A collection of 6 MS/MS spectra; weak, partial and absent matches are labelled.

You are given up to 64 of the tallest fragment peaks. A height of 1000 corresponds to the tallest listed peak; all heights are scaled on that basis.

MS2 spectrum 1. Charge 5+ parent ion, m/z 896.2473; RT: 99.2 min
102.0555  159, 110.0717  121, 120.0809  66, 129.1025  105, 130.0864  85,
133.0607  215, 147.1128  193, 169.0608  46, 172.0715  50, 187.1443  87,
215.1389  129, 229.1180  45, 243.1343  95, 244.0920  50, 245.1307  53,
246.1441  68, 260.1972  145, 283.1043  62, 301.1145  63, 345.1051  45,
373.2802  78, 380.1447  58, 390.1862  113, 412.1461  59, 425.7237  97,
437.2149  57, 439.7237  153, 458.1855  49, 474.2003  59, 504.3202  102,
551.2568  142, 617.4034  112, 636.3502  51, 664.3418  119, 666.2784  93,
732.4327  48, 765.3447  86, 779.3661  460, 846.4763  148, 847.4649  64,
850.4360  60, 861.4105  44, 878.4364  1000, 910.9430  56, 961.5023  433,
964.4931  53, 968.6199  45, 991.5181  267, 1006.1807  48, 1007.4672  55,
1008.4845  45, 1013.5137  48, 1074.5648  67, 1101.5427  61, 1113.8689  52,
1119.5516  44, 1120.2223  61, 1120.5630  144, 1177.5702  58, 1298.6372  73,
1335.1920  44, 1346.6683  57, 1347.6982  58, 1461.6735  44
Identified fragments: 878.4364 is b8, 779.3661 is b7, 961.5023 is y8, 991.5181 is b9, 147.1128 is y1, 102.0555 is E immonium, 439.7237 is b8++, 846.4763 is y7, 260.1972 is y2, 1120.5630 is b10, 551.2568 is b5, 215.1389 is IT internal, 110.0717 is H immonium, 664.3418 is b6, 390.1862 is b7++, 617.4034 is y5, 129.1025 is y1-H2O, 504.3202 is y4, 243.1343 is LE internal, 187.1443 is y3++, 130.0864 is y1-NH3, 373.2802 is y3, 120.0809 is F immonium, 301.1145 is EGN internal, 283.1043 is EGN-H2O internal, 1101.5427 is b30+++, 850.4360 is a8, 474.2003 is PNFN[Deamidated] internal, 1347.6982 is y12, 437.2149 is b4, 910.9430 is y16++, 245.1307 is IM internal, 636.3502 is a6, 244.0920 is NE internal, 172.0715 is GN internal, 458.1855 is LDND internal, 732.4327 is y6, 229.1180 is ID internal, 345.1051 is DND internal, 1335.1920 is y24++, 861.4105 is b8-NH3
Top candidate: LGEHNIDVLEGNEQFINAAKIITHPNFN[Deamidated]GN[Deamidated]TLDNDIMLIK 55%; or LGEHNIDVLEGNEQFINAAKIITHPN[Deamidated]FN[Deamidated]GNTLDNDIMLIK 20%; or LGEHNIDVLEGNEQFINAAKIITHPN[Deamidated]FNGN[Deamidated]TLDNDIMLIK 15%
Positional isomers that this scan does not fully resolve.

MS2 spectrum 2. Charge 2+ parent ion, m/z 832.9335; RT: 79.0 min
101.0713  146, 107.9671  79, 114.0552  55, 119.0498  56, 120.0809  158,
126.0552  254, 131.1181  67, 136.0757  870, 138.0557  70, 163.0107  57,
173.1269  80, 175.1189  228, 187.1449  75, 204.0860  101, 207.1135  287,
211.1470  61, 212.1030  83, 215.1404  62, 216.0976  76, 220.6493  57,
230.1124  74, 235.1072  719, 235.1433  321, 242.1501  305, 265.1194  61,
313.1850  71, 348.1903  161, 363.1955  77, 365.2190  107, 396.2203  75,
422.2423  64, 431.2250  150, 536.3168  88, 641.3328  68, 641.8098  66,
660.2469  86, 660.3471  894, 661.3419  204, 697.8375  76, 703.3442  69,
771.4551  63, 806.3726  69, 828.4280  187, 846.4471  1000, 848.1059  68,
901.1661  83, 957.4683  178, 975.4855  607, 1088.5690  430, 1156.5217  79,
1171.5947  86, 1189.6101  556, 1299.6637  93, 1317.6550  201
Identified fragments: 846.4471 is y7, 660.3471 is y5-H2O, 136.0757 is Y immonium, 235.1072 is b2, 975.4855 is y8, 1189.6101 is b10, 1088.5690 is y9, 242.1501 is LQ internal, 207.1135 is a2, 175.1189 is y1, 661.3419 is y5-NH3, 1317.6550 is y11, 828.4280 is y7-H2O, 957.4683 is y8-H2O, 348.1903 is b3, 101.0713 is Q immonium, 1299.6637 is y11-H2O, 1171.5947 is b10-H2O, 212.1030 is QT-H2O internal, 363.1955 is y3, 187.1449 is TL-CO internal, 230.1124 is QT internal, 313.1850 is ALQ internal, 215.1404 is TL internal
Top candidate: YALQTLEPAW[Oxidation]ITSR 60%; or YALQTLEP[Oxidation]AWITSR 10%; or something unlisted 30%
Positional isomers that this scan does not fully resolve.

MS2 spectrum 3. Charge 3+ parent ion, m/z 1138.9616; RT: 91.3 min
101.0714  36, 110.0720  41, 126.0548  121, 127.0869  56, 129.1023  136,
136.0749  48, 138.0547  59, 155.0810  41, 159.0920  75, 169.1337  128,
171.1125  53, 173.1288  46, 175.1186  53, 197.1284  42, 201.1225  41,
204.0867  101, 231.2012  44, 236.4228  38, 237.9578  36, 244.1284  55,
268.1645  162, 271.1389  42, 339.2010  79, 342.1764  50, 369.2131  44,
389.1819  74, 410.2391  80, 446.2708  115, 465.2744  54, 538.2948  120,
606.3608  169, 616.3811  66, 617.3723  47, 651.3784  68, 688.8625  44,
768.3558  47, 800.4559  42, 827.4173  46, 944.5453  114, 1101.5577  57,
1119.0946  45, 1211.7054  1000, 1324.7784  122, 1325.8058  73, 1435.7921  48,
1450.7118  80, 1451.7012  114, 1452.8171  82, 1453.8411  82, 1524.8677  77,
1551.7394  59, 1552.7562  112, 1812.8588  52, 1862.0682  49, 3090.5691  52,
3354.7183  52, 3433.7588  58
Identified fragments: 1211.7054 is y12, 606.3608 is y12++, 268.1645 is PVA internal, 1324.7784 is y13, 538.2948 is PVAAAQ internal, 446.2708 is y4, 944.5453 is y9, 410.2391 is AQLP internal, 1450.7118 is b16, 339.2010 is QLP internal, 616.3811 is y6, 1101.5577 is b24++, 171.1125 is b2, 175.1186 is y1, 342.1764 is AAAQ internal, 1862.0682 is y19, 369.2131 is AVTP internal, 271.1389 is AAQ internal, 101.0714 is Q immonium
Top candidate: GLDKPGNTGGPTANAVTPVAAAQLPGLNTLGISLAR with an M+2 precursor 40%; or GLDKPGNTGGPTAN[Deamidated]AVTPVAAAQLPGLNTLGISLAR with an M+1 precursor 25%; or GLDKPGN[Deamidated]TGGPTANAVTPVAAAQLPGLNTLGISLAR with an M+1 precursor 20%; or GLDKPGNTGGPTANAVTPVAAAQ[Deamidated]LPGLNTLGISLAR with an M+1 precursor 5%
Either deamidation, or the instrument picked a heavier isotope.

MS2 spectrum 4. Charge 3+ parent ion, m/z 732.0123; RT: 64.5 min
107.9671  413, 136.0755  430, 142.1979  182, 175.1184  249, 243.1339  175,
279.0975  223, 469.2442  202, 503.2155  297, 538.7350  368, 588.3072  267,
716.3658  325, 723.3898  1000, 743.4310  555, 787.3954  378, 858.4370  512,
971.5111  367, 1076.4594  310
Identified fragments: 858.4370 is y8, 136.0755 is Y immonium, 787.3954 is y7, 538.7350 is b10++, 716.3658 is y6, 1076.4594 is b10, 503.2155 is b9++, 588.3072 is y5, 175.1184 is y1
Top candidate: DRDEASPYAAM[Oxidation]LAAQDVAQR 90%

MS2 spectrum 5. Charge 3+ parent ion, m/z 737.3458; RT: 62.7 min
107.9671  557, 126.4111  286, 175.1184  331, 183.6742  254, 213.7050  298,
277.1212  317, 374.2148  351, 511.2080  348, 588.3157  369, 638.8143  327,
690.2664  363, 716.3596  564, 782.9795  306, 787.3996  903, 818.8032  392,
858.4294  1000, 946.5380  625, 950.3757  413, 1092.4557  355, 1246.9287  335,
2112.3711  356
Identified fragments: 858.4294 is y8, 787.3996 is y7, 716.3596 is y6, 950.3757 is b8, 588.3157 is y5, 690.2664 is b6, 1092.4557 is b10, 374.2148 is y3, 511.2080 is b9++, 175.1184 is y1
Top candidate: DRDESSPYAAM[Oxidation]LAAQDVAQR 99%

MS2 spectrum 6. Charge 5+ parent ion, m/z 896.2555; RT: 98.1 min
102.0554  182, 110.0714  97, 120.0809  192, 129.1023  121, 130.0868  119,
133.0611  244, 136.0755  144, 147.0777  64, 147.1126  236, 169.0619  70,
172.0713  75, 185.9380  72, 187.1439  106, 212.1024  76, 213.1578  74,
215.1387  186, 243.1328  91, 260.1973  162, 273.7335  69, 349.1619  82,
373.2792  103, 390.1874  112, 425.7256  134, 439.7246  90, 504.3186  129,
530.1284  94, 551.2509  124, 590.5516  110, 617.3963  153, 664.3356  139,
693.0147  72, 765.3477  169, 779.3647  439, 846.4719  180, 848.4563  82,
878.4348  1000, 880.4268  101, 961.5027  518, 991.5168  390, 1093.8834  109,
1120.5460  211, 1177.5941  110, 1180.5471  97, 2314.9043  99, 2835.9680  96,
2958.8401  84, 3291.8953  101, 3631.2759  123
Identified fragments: 878.4348 is b8, 961.5027 is y8, 779.3647 is b7, 991.5168 is b9, 147.1126 is y1, 1120.5460 is b10, 120.0809 is F immonium, 215.1387 is IT internal, 102.0554 is E immonium, 846.4719 is y7, 260.1973 is y2, 617.3963 is y5, 664.3356 is b6, 504.3186 is y4, 551.2509 is b5, 129.1023 is y1-H2O, 130.0868 is y1-NH3, 390.1874 is b7++, 1177.5941 is b11, 187.1439 is y3++, 373.2792 is y3, 110.0714 is H immonium, 243.1328 is LE internal, 439.7246 is b8++, 349.1619 is HPN internal, 212.1024 is PN internal, 172.0713 is NG internal, 213.1578 is VL internal
Top candidate: LGEHNIDVLEGN[Deamidated]EQFINAAKIITHPNFNGNTLDNDIMLIK with an M+1 precursor 15%; or LGEHNIDVLEGNEQFIN[Deamidated]AAKIITHPNFN[Deamidated]GNTLDNDIMLIK 10%; or LGEHNIDVLEGNEQFINAAKIITHPN[Deamidated]FN[Deamidated]GNTLDNDIMLIK 10%; or LGEHNIDVLEGNEQFINAAKIITHPNFN[Deamidated]GN[Deamidated]TLDNDIMLIK 10%; or something unlisted 55%

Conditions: Organisms in this study: Physcomitrium patens and Arabidopsis thaliana. Proteolysis: trypsin. Measured on Q Exactive.